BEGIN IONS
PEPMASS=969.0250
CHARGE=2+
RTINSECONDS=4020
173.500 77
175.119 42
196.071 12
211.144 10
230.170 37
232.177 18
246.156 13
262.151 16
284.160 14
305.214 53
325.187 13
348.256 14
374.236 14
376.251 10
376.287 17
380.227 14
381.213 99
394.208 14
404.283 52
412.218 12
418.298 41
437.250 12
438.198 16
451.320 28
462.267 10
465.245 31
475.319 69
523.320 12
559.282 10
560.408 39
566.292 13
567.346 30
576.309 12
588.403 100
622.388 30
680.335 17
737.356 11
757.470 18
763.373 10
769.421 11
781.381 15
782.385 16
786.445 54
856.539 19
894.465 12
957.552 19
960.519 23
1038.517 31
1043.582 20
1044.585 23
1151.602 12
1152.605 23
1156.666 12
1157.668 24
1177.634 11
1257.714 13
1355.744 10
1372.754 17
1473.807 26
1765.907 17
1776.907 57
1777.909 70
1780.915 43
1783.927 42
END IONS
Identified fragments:
175.119  y1+
262.151  y2+
305.214  whole tag
325.187  internal PLN
412.218  internal PLNS
437.250  a1+
462.267  y4+
465.245  b1+
559.282  y5-NH3+
566.292  b2+
576.309  y5+
680.335  b3+
763.373  b4-H2O+
769.421  y7-NH3+
781.381  b4+
786.445  y7+
894.465  b5+
960.519  p-NH3++
1038.517  b7+
1043.582  y10+
1044.585  y10+ M+1
1151.602  b8+
1156.666  y11+
1257.714  y12+
Interpretation: [TMTpro]-C[Carbamidomethyl]TNTLSGIPLNSISR [very strong]
Chemical formula: C75[13C]7H142N22[15N]2O27S
Theoretical neutral mass: 1936.0373 Da
Precursor error: -0.9 ppm
Intensity explained: 28%
Bond coverage: 11 of 14
Observed mass: 1936.035 Da
Residues whose order the peaks leave open: S6-G7, P9-L10, S12-I13

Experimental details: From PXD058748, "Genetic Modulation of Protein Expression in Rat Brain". In terms of species, the sample is from Rattus norvegicus. Conditions of this sample: material: whole brain. Protease used: trypsin. Acquisition: HCD on Orbitrap Fusion.